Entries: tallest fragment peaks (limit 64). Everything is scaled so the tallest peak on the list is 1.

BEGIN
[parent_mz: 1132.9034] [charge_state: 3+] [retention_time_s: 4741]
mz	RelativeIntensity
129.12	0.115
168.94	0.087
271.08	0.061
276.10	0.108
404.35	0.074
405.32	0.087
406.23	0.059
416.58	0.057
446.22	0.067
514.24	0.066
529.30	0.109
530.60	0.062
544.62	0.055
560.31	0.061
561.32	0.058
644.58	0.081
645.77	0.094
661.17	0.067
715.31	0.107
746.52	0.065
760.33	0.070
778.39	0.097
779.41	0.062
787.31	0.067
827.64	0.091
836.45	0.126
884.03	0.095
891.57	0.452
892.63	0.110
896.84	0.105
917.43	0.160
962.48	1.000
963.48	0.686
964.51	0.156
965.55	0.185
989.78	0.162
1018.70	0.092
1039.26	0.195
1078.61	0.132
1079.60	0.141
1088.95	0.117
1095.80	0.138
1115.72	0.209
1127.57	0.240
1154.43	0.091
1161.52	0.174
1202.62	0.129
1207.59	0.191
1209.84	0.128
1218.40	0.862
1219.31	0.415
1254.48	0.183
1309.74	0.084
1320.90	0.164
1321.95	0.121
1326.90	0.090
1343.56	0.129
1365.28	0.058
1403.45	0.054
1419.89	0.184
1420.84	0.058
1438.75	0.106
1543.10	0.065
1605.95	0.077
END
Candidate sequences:
1. NRGSVTYIAPPGNYDASDVVLELEFEGVKEK (99%)
PTMs: none | Calculated monoisotopic mass: 3395.6885 Da | Cleavages seen: 16 of 30 | From protein: V-type proton ATPase catalytic subunit A (Atp6v1a, P50516) | Location: 172-202 | Observed mass: 3395.688 Da
Marked peaks: {"276.10": "y2", "404.35": "y3", "560.31": "y5", "836.45": "y7", "965.55": "y8", "1078.61": "y9", "1207.59": "y10", "1320.90": "y11", "661.17": "y11++", "1419.89": "y12", "896.84": "y16++", "1218.40": "y22++", "271.08": "b2", "514.24": "b5", "778.39": "b7", "891.57": "b8", "446.22": "b8++", "962.48": "b9", "530.60": "b10++", "1605.95": "b15", "989.78": "b19++", "1039.26": "b20++", "1095.80": "b21++", "129.12": "y1-H2O", "1309.74": "b13-H2O", "1438.75": "b27-H2O++", "779.41": "b7 isotope", "892.63": "b8 isotope", "963.48": "b9 isotope", "1321.95": "y11 isotope", "1420.84": "y12 isotope"}

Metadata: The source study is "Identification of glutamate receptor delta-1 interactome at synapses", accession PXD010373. The sample originates from Mus musculus. The sample: strain: Swiss; material: brain synaptic membrane fraction; time: postnatal day 15; extract: immunoprecipitation, on-bead tryptic digest. Peptides were produced with trypsin as the protease. Measured on Orbitrap Fusion Lumos (HCD). Fragment masses are of low resolution, good to about 0.5 m/z.